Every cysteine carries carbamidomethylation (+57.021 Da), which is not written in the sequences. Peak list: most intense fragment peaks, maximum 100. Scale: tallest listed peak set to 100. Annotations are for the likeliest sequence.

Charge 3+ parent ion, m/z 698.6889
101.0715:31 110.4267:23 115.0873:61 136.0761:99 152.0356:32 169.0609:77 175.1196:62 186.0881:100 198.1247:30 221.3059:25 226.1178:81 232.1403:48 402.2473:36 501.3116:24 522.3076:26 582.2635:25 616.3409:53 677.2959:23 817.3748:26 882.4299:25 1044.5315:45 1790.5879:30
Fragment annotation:
* 175.1196 = y1 +R
* 232.1403 = y2 +G
* 402.2473 = y4 +AV
* 501.3116 = y5 +V
* 616.3409 = y6 +D
* 1044.5315 = y10
* 186.0881 = b2 +GQ
* 169.0609 = b2-NH3
* 198.1247 = int(PQ-CO)
* 226.1178 = int(PQ)
* 101.0715 = Q immonium
* 136.0761 = Y immonium
Shortlist:
- GQYYSLPQLGEELDVAVGR (probable, 90%)
Calculated monoisotopic mass: 2093.0429 Da
Precursor mass error: +0.9 ppm
Bonds covered: 7 of 18
Protein: Aconitate hydratase (acnA, Q0K8F1)
Organism: Cupriavidus necator
Precursor neutral mass: 2093.045 Da

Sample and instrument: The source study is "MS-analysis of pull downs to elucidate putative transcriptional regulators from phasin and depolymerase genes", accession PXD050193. Organism of origin: Cupriavidus necator H16. Recorded for this sample: strain: Re2058/pCB113 (derived from H16); material: promoter pull-down eluate from crude protein extract; medium: mineral salts medium with canola oil and urea; treatment: promoter DNA pull-down. Digestion enzyme: trypsin. Acquisition instrument: Q Exactive HF. These are deconvoluted peaks, so an ion of higher charge, the precursor included, can appear at its 1+ m/z.